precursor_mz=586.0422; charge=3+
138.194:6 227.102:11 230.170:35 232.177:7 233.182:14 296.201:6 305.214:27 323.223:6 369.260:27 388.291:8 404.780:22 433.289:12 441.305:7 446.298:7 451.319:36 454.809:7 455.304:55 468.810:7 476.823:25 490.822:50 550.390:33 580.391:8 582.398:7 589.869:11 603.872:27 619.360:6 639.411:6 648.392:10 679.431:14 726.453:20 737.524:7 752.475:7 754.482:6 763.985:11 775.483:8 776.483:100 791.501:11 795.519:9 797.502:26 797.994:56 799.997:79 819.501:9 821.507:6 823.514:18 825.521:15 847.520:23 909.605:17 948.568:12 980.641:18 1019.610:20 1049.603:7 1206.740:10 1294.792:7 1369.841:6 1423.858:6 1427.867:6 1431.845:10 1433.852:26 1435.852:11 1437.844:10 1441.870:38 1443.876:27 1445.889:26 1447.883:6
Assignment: [TMTpro]-K[TMTpro]ATAPEVK[TMTpro] (99%)
PTMs: a TMTpro tag on the N-terminus, a TMTpro tag on K1 and a TMTpro tag on K8 | Formula: C61[13C]21H141N13[15N]6O21 | Precursor error: -1.6 ppm | Intensity explained: 44% | Bond coverage: 7 of 7 | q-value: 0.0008 | Protein match: Neurofilament medium polypeptide (NEFM, P07197) | Species: Homo sapiens | Precursor neutral mass: 1755.105 Da
Peak assignments: 776.483 = y4 | 455.304 = b3(2+) | 490.822 = b4(2+) | 451.319 = y1 | 550.390 = y2 | 603.872 = b6(2+) | 305.214 = cleaved tag | 369.260 = b1(2+) | 847.520 = y5 | 404.780 = b2(2+) | 1019.610 = y7 | 980.641 = b4 | 909.605 = b3 | 679.431 = y3 | 948.568 = y6 | 227.102 = internal PE | 1206.740 = b6 | 737.524 = b1 | 446.298 = b3-H2O(2+)

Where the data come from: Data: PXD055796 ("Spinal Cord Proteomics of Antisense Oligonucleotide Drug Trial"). Sample from Homo sapiens. The sample: run type: fraction series; material: spinal cord tissue; extract: high-pH reversed-phase peptide fraction; fraction: 23. Enzyme used for proteolysis: trypsin. Instrument used: Orbitrap Astral. Fragmentation used: HCD.